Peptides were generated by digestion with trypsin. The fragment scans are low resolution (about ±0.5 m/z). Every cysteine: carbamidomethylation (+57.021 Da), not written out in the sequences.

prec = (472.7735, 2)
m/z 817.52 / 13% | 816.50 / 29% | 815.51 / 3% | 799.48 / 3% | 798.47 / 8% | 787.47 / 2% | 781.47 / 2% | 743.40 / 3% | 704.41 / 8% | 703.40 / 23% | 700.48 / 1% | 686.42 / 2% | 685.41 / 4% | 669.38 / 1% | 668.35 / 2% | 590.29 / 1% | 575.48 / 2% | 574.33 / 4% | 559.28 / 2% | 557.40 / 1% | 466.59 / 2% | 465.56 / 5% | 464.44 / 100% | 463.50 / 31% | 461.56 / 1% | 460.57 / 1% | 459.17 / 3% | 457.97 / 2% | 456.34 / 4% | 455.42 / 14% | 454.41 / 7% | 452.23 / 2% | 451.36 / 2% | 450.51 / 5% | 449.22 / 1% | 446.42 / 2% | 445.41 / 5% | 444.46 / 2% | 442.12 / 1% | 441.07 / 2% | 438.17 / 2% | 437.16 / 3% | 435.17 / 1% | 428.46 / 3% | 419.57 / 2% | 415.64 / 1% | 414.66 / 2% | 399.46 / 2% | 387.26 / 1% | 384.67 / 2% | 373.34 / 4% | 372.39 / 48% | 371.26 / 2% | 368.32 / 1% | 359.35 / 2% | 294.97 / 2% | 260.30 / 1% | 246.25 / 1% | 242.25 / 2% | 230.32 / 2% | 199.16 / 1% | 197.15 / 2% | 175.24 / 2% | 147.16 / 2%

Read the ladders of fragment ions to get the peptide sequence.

Converting the precursor at m/z 472.7735 (2+) to neutral mass gives 943.532 Da.

y fragments, read from the C-terminus, starting with one water and one proton (19.018):
y1 147.16: +128.14 = K/Q
y? 445.41: +298.25 = an open gap
y? 574.33: +128.92 = E
y? 703.40: +129.07 = E
y? 816.50: +113.10 = L/I
Mass difference, last y ion to MH+: 128.04 = K/Q

With a proton (1.007) as the starting point, the b ladder from the N-terminus reads:
b? 371.26: +370.25 = an open gap
b? 798.47: +427.21 = an open gap
Final b -> MH+ less water: 128.06 = K/Q

The steps fix (K/Q)LEE[298.25](K/Q), where a mass stands for residues that they leave open. Leu and Ile weigh the same, so both are written L.

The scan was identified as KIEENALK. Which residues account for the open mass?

The gap of 298.25 is NAL, calculated 298.164.
Its calculated mass is 943.534 Da, and the precursor gives 943.532.

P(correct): 98%
Assignments: 463.50 prec-H2O²⁺ | 816.50 y_7 | 703.40 y_6 | 817.52 y_7 isotope | 798.47 b_7 | 704.41 y_6 isotope | 445.41 y_4 | 574.33 y_5 | 147.16 y_1 | 668.35 b_6-NH3 | 371.26 b_3 | 575.48 y_5 isotope